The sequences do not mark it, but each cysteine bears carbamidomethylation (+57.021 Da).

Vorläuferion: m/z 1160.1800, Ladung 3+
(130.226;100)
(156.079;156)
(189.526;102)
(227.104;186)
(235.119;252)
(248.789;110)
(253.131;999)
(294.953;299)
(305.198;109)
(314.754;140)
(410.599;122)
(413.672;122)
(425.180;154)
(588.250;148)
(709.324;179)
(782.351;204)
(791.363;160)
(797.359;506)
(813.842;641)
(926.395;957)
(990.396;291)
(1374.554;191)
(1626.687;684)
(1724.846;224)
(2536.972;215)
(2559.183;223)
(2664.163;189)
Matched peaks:
  253.13 y2
  926.40 b9
  1626.69 y16
  813.84 y16^2
  797.36 b8
  990.40 y8
  235.12 y2-H2O
  782.35 b16-H2O^2
  2664.16 y27-NH3
  227.10 internal-EP
  791.36 b16^2
  156.08 y1
  425.18 y4
  588.25 y5
Leading candidate: SHSQNATAEPELTSAGAAQPEGPGGAASWEYGDPH with an M+1 precursor 0.85; or none of these 0.15
Chemical formula: C147H213N43O56
Theoretical neutral mass: 3476.5141 Da
Protein: TM2 domain-containing protein 2 (TM2D2, Q9BX73)
Species: Homo sapiens
Precursor neutral mass: 3477.518 Da (M+1 peak)
Order not fixed by the main ion series: S1-A8, P10-G16, A17-Q19, P20-A27, S28-E30, G32-D33

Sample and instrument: The sample under study is from Homo sapiens. Fragmentation | HCD.